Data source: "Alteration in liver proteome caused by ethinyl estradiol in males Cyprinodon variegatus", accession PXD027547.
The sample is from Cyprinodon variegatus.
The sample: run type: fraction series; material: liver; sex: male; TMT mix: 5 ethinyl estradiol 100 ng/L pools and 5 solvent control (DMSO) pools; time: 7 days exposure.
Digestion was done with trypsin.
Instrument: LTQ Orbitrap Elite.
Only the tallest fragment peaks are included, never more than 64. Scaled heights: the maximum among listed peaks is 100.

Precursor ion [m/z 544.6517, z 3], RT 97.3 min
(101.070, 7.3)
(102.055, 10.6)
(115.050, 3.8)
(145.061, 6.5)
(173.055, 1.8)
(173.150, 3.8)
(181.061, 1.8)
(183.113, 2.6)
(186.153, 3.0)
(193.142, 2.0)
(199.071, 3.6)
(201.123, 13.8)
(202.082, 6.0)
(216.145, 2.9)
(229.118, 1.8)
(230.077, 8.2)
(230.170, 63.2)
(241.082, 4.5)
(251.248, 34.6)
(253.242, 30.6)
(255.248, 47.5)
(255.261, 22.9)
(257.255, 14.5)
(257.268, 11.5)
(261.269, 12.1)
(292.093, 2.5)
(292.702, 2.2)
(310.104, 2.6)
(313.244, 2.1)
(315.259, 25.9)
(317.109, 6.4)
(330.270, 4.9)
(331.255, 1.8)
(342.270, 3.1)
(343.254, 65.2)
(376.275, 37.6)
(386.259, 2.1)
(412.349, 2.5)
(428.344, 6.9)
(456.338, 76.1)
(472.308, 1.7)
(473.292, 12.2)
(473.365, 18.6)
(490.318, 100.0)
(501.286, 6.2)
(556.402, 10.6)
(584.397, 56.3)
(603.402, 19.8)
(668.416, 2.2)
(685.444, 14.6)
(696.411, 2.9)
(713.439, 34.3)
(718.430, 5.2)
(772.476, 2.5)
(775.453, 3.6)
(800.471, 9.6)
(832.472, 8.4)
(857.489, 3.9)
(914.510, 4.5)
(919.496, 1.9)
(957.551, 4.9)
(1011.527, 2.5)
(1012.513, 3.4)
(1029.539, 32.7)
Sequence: [+229.1629]-ILQESGGDINK[+229.1629] - 99%
Theoretical neutral mass: 1630.9296 Da
Explained intensity: 73%
Bond coverage: 10 of 10
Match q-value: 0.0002
Source protein: N-acetyltaurine hydrolase (A0A3Q2EGX4)
Organism: Cyprinodon variegatus
Residues whose order the peaks leave open: none
Peaks accounted for: 101.07 = imm Q; 102.06 = imm E; 115.05 = int(GG); 145.06 = int(SG); 173.06 = int(GD); 201.12 = int(DI-CO); 202.08 = int(SGG); 229.12 = int(DI); 230.08 = int(GGD); 230.17 = tag ion; 315.26 = a1; 317.11 = int(SGGD); 343.25 = b1; 376.28 = y1; 428.34 = a2; 456.34 = b2; 472.31 = y2-H2O; 473.29 = y2-NH3; 490.32 = y2; 556.40 = a3; 584.40 = b3; 603.40 = y3; 685.44 = a4; 696.41 = b4-NH3; 713.44 = b4; 718.43 = y4; 772.48 = a5; 775.45 = y5; 800.47 = b5; 832.47 = y6; 857.49 = b6; 914.51 = b7; 919.50 = y7; 1011.53 = b8-H2O; 1012.51 = b8-NH3; 1029.54 = b8